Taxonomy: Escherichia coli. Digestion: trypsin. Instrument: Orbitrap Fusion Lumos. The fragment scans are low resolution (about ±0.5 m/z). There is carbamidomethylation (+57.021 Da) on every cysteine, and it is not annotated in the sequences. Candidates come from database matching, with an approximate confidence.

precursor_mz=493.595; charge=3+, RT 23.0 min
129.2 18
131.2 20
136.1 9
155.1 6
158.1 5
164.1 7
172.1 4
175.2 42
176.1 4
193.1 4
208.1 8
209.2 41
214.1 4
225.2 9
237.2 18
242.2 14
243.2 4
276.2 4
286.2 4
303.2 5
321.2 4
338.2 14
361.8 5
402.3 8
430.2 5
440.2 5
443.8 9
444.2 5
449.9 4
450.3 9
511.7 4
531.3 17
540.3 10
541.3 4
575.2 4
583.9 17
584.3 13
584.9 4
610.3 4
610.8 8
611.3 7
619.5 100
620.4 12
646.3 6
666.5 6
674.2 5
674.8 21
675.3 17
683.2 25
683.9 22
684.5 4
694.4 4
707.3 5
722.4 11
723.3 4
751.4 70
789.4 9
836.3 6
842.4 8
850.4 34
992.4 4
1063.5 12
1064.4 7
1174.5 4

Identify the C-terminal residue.
The residue is arginine (R).

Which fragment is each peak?
  175.2 y1
  303.2 y2
  402.3 y3
  531.3 y4
  646.3 y5
  511.7 y8^2
  540.3 y9^2
  583.9 y10^2
  619.5 y11^2
  683.2 y12^2
  242.2 b2
  158.1 y1-NH3
  286.2 y2-NH3
  842.4 y7-NH3
  225.2 b2-NH3
  440.2 b5-NH3
  214.1 a2
  674.8 y12-NH3^2 or y12-H2O^2
  136.1 imm. Y

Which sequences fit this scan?
IQASGYGRDEVKR
Assignment confidence: confident

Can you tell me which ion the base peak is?
m/z 619.5: y11^2, the last 11 residues (ASGYGRDEVKR), charge 2+.

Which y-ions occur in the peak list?
y1, y2, y3, y4, y5, y8, y9, y10, y11 and y12.

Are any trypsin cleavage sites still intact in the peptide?
Cleavage was missed after R8 and K12, for a total of 2.